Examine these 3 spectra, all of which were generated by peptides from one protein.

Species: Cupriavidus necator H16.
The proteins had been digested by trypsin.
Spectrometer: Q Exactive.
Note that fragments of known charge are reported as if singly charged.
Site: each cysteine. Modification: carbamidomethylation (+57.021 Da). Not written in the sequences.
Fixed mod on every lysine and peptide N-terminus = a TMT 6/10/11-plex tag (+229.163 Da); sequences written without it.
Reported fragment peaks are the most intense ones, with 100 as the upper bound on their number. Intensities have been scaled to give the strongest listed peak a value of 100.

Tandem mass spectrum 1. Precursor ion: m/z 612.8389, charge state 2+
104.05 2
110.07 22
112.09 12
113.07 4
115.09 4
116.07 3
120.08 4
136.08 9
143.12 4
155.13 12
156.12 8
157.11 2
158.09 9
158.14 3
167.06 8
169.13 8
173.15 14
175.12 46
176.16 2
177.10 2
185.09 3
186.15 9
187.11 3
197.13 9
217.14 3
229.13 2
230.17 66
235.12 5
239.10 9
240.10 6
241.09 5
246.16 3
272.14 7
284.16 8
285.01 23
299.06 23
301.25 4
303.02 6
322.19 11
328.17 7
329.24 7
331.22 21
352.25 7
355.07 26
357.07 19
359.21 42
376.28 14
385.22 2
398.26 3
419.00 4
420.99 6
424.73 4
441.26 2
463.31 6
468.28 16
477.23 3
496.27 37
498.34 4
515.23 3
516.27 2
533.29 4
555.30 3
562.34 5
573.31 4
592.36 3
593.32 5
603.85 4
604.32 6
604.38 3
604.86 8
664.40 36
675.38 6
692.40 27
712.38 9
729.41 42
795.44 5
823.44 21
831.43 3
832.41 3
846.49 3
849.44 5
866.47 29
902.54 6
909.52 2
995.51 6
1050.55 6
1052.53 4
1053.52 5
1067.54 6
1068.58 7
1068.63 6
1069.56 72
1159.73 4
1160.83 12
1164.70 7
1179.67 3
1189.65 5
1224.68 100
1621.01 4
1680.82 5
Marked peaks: 175.12 (y1) | 533.29 (y4) | 729.41 (y6) | 866.47 (y7) | 359.21 (b1) | 496.27 (b2) | 593.32 (b3) | 692.40 (b4) | 823.44 (b5) | 157.11 (y1-H2O) | 158.09 (y1-NH3) | 272.14 (y2-NH3) | 385.22 (y3-NH3) | 516.27 (y4-NH3) | 712.38 (y6-NH3) | 849.44 (y7-NH3) | 331.22 (a1) | 468.28 (a2) | 664.40 (a4) | 795.44 (a5) | 604.32 (precursor-NH3(2+)) | 1224.68 (precursor) | 328.17 (internal-PVM) | 441.26 (internal-PVML) | 555.30 (internal-PVMLN) | 104.05 (Imm-M) | 110.07 (Imm-H) | 112.09 (Imm-R-NH3) | 230.17 (cleaved tag)
Best hit: EHPVMLNR, secure

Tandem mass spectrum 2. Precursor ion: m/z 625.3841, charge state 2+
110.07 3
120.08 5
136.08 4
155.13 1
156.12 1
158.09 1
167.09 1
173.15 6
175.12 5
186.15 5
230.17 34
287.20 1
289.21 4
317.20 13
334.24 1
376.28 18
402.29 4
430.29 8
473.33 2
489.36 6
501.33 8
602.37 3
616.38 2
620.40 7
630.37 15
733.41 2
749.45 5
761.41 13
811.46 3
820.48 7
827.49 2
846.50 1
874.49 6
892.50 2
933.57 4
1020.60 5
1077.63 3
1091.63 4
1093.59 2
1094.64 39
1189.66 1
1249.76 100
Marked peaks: 376.28 (y1) | 489.36 (y2) | 620.40 (y3) | 749.45 (y4) | 820.48 (y5) | 933.57 (y6) | 317.20 (b1) | 430.29 (b2) | 501.33 (b3) | 630.37 (b4) | 761.41 (b5) | 874.49 (b6) | 289.21 (a1) | 402.29 (a2) | 473.33 (a3) | 602.37 (a4) | 733.41 (a5) | 846.50 (a6) | 616.38 (precursor-H2O(2+)) | 1249.76 (precursor) | 230.17 (cleaved tag)
Best hit: SLAEMIK, secure

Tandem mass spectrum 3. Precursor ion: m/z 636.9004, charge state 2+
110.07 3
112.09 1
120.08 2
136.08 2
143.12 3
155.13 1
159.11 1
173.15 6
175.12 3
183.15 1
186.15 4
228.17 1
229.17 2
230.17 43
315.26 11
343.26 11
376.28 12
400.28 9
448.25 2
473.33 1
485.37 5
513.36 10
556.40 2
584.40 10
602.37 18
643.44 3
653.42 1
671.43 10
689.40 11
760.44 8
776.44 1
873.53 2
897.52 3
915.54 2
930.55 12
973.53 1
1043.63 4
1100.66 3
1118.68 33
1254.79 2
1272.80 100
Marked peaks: 376.28 (y1) | 602.37 (y3) | 689.40 (y4) | 760.44 (y5) | 873.53 (y6) | 930.55 (y7) | 343.26 (b1) | 400.28 (b2) | 513.36 (b3) | 584.40 (b4) | 671.43 (b5) | 897.52 (b7) | 653.42 (b5-H2O) | 315.26 (a1) | 485.37 (a3) | 556.40 (a4) | 643.44 (a5) | 1272.80 (precursor) | 230.17 (cleaved tag)
Best hit: IGLASPEK, secure

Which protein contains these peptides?
DNA-directed RNA polymerase subunit beta' (rpoC, Q0K607).

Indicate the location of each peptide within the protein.
IGLASPEK (22-29), SLAEMIK (327-333), EHPVMLNR (419-426).

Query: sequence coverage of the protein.
2% coverage, from 23 of 1415 residues.